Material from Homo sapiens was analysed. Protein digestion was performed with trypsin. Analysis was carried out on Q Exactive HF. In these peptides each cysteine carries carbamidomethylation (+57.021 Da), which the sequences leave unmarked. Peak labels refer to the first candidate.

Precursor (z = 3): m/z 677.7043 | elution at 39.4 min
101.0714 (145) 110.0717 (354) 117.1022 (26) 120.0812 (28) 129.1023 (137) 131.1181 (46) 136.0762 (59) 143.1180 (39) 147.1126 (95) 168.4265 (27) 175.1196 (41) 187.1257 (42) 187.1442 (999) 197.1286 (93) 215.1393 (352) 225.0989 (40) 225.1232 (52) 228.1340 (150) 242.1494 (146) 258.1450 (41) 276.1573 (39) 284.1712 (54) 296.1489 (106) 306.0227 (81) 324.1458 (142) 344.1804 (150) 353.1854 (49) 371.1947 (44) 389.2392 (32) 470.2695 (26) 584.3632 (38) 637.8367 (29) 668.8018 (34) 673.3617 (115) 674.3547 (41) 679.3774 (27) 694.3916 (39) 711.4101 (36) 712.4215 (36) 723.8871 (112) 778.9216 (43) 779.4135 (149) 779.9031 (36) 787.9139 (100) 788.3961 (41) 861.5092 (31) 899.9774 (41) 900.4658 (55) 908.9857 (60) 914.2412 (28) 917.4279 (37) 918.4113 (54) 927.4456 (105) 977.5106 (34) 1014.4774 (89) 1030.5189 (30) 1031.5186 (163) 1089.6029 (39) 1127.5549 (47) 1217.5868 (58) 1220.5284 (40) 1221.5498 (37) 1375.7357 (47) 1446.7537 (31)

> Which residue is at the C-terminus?
It is lysine (K).

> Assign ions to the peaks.
147.1126 = y(1) | 276.1573 = y(2) | 389.2392 = y(3) | 861.5092 = y(7) | 1089.6029 = y(9) | 1375.7357 = y(12) | 1446.7537 = y(13) | 723.8871 = y(13)^2+ | 787.9139 = y(14)^2+ | 908.9857 = y(16)^2+ | 215.1393 = b(2) | 344.1804 = b(3) | 129.1023 = y(1)-18 | 258.1450 = y(2)-18 | 679.3774 = y(12)-18^2+ | 778.9216 = y(14)-18^2+ | 779.4135 = y(14)-17^2+ | 899.9774 = y(16)-18^2+ | 900.4658 = y(16)-17^2+ | 197.1286 = b(2)-18 | 187.1442 = a(2) | 242.1494 = int IQ | 371.1947 = int EIQ | 101.0714 = Imm-Q

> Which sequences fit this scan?
TIEIQATNALDEKSKLEK (confidence 0.99)

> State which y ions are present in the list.
y1, y2, y3, y7, y9, y12, y13, y14 and y16.

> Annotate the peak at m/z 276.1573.
m/z 276.1573 represents y(2), namely the last 2 residues (EK), charge 1+.

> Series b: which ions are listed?
b2 and b3.